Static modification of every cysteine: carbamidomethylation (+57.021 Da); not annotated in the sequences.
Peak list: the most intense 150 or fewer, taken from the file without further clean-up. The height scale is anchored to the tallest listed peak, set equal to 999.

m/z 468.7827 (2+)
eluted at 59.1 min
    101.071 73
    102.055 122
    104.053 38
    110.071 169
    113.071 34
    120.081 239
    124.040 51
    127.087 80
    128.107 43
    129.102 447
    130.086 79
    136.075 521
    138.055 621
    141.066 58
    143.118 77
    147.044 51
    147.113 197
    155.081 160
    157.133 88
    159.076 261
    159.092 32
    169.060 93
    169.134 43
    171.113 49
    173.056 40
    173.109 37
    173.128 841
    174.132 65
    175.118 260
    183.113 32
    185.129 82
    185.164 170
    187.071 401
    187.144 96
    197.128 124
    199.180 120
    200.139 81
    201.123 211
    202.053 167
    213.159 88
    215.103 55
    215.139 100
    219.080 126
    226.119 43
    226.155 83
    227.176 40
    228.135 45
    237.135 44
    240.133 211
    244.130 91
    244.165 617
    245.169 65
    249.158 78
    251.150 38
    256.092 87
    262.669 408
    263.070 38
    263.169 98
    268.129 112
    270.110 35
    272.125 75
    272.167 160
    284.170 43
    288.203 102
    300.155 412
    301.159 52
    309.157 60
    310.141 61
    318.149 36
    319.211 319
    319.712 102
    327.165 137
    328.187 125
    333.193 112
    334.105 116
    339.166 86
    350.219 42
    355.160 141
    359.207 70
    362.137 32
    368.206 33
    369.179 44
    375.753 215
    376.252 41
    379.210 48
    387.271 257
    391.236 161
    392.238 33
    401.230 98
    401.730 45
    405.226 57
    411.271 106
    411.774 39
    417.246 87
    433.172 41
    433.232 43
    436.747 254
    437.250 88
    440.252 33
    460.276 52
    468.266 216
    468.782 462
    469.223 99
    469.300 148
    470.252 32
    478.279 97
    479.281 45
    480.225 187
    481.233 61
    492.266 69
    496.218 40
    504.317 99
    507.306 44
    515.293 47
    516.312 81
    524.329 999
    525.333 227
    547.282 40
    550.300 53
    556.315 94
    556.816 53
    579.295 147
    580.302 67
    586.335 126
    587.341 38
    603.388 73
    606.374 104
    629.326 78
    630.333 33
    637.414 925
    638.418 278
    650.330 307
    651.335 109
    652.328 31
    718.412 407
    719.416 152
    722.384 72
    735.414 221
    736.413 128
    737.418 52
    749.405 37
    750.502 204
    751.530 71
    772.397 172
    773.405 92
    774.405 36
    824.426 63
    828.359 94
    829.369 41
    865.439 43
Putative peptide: DAIIHVLR
Estimated probability: 99%
Chemical formula: C42H73N13O11; Monoisotopic mass: 935.5553 Da; Precursor mass error: -4.7 ppm; Stretches of unproven order: none
Fragment assignments: 110.07 [imm. H], 159.08 [a2], 169.06 [b2-H2O], 175.12 [y1], 187.07 [b2], 262.67 [y4++], 263.17 [y4++ M+1], 288.20 [y2], 300.16 [b3], 301.16 [b3 M+1], 319.21 [y5++], 319.71 [y5++ M+1], 350.22 [internal IHV], 375.75 [y6++], 376.25 [y6++ M+1], 387.27 [y3], 411.27 [y7++], 411.77 [y7++ M+1], 460.28 [p-NH3++], 468.78 [p++], 507.31 [y4-NH3], 524.33 [y4], 525.33 [y4 M+1], 550.30 [b5], 637.41 [y5], 638.42 [y5 M+1], 750.50 [y6]

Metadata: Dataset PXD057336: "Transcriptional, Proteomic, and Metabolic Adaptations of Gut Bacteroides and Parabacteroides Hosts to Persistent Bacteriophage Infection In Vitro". The protease used was trypsin. Fragment spectra were generated by HCD and measured on Orbitrap Exploris 480.